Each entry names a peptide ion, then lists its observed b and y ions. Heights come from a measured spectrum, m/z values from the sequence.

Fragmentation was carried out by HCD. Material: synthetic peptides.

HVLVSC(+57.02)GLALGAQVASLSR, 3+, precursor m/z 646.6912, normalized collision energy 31
175.119 ... 11 y1
237.135 ... 10 b2
262.151 ... 11 y2
350.219 ... 8 b3
375.235 ... 6 y3
377.189 ... 10 b7++
380.719 ... 2 y7++
433.731 ... 17 b8++
449.287 ... 14 b4
462.267 ... 29 y4
469.250 ... 23 b9++
501.291 ... 4 y10++
525.792 ... 6 b10++
533.304 ... 68 y5
536.319 ... 3 b5
554.303 ... 12 b11++
589.821 ... 2 b12++
632.373 ... 47 y6
696.350 ... 5 b6
703.385 ... 2 b14++
753.371 ... 68 b7
760.431 ... 37 y7
831.468 ... 23 y8
866.455 ... 31 b8
888.490 ... 100 y9
937.492 ... 61 b9
1001.574 ... 26 y10
1050.576 ... 8 b10
1072.611 ... 12 y11
1107.598 ... 6 b11
1178.635 ... 5 b12
1306.694 ... 3 b13

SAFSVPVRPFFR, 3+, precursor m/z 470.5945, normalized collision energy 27
159.076 ... 16 b2
175.119 ... 1 y1
306.145 ... 4 b3
459.769 ... 52 y7++
509.303 ... 15 y8++
552.819 ... 55 y9++
626.353 ... 100 y10++
661.872 ... 8 y11++

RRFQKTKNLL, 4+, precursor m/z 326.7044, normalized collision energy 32
132.102 ... 100 y1
157.108 ... 24 b2++
230.643 ... 14 b3++
245.186 ... 10 y2
294.672 ... 35 b4++
315.863 ... 39 b7+++
353.877 ... 45 b8+++
358.719 ... 45 b5++
409.243 ... 32 b6++
460.278 ... 20 b3
473.291 ... 96 b7++
530.312 ... 95 b8++
588.336 ... 31 b4
817.479 ... 15 b6

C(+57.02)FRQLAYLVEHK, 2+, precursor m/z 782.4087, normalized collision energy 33
147.113 ... 13 y1
284.172 ... 58 y2
388.697 ... 3 b6++
413.214 ... 15 y3
470.229 ... 14 b7++
512.283 ... 8 y4
526.771 ... 13 b8++
576.305 ... 3 b9++
592.266 ... 3 b4
625.367 ... 5 y5
705.350 ... 2 b5
709.356 ... 25 b11++
776.387 ... 13 b6
788.430 ... 5 y6
859.467 ... 4 y7
939.451 ... 23 b7
972.551 ... 2 y8
1052.535 ... 33 b8
1100.610 ... 3 y9
1151.603 ... 34 b9
1280.646 ... 100 b10
1417.704 ... 5 b11

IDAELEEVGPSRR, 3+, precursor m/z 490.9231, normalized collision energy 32
175.119 ... 6 y1
229.118 ... 17 b2
258.156 ... 1 y4++
286.667 ... 2 y5++
300.155 ... 2 b3
336.201 ... 8 y6++
400.722 ... 8 y7++
418.252 ... 1 y3
429.198 ... 2 b4
465.244 ... 7 y8++
515.305 ... 1 y4
521.786 ... 29 y9++
572.326 ... 3 y5
586.307 ... 14 y10++
621.826 ... 87 y11++
648.825 ... 1 b12++
671.325 ... 2 b6
679.339 ... 100 y12++
800.437 ... 1 y7
929.480 ... 1 y8
1042.564 ... 1 y9

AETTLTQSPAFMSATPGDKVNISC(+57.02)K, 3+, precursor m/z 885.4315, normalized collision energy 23
201.087 ... 12 b2
302.135 ... 7 b3
307.143 ... 2 y2
394.175 ... 4 y3
403.182 ... 5 b4
516.266 ... 11 b5
559.287 ... 6 y10++
609.811 ... 2 y11++
617.314 ... 7 b6
621.302 ... 2 y5
688.846 ... 3 y13++
745.373 ... 5 b7
754.366 ... 3 y14++
827.900 ... 4 y15++
832.405 ... 5 b8
848.466 ... 2 y7
863.419 ... 4 y16++
911.945 ... 46 y17++
955.461 ... 59 y18++
1019.490 ... 37 y19++
1070.014 ... 100 y20++
1117.567 ... 18 y10
1126.556 ... 26 y21++
1177.080 ... 14 y22++
1218.615 ... 5 y11
1227.604 ... 10 y23++
1289.652 ... 3 y12
1376.684 ... 3 y13

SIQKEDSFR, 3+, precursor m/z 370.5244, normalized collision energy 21
175.119 ... 7 y1
201.123 ... 35 b2
205.113 ... 2 y3++
322.187 ... 12 y2
391.196 ... 30 y6++
409.219 ... 37 y3
455.225 ... 100 y7++
511.767 ... 23 y8++
524.246 ... 30 y4
653.289 ... 63 y5
781.384 ... 10 y6

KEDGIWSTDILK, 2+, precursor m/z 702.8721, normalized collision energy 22
147.113 ... 48 y1
258.145 ... 12 b2
260.197 ... 31 y2
373.172 ... 69 b3
373.281 ... 55 y3
543.277 ... 72 b5
573.277 ... 10 b10++
589.356 ... 9 y5
676.388 ... 41 y6
729.357 ... 30 b6
862.467 ... 100 y7
975.551 ... 12 y8
1032.572 ... 56 y9
1145.547 ... 53 b10
1147.599 ... 63 y10
1258.631 ... 69 b11
1276.642 ... 79 y11

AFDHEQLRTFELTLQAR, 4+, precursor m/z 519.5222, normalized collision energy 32
175.119 ... 11 y1
187.611 ... 1 y3++
219.113 ... 4 b2
244.153 ... 4 y4++
246.156 ... 14 y2
294.677 ... 3 y5++
334.140 ... 1 b3
374.215 ... 60 y3
458.886 ... 2 b11+++
471.199 ... 4 b4
487.299 ... 51 y4
499.246 ... 3 b8++
530.263 ... 4 b13+++
549.770 ... 5 b9++
581.316 ... 3 y14+++
588.346 ... 31 y5
600.241 ... 4 b5
619.659 ... 3 y15+++
623.304 ... 15 b10++
668.681 ... 2 y16+++
687.826 ... 100 b11++
701.430 ... 3 y6
728.300 ... 1 b6
738.420 ... 2 y12++
744.367 ... 27 b12++
794.891 ... 7 b13++
802.941 ... 2 y13++
841.384 ... 2 b7
1002.518 ... 1 y16++
1374.644 ... 3 b11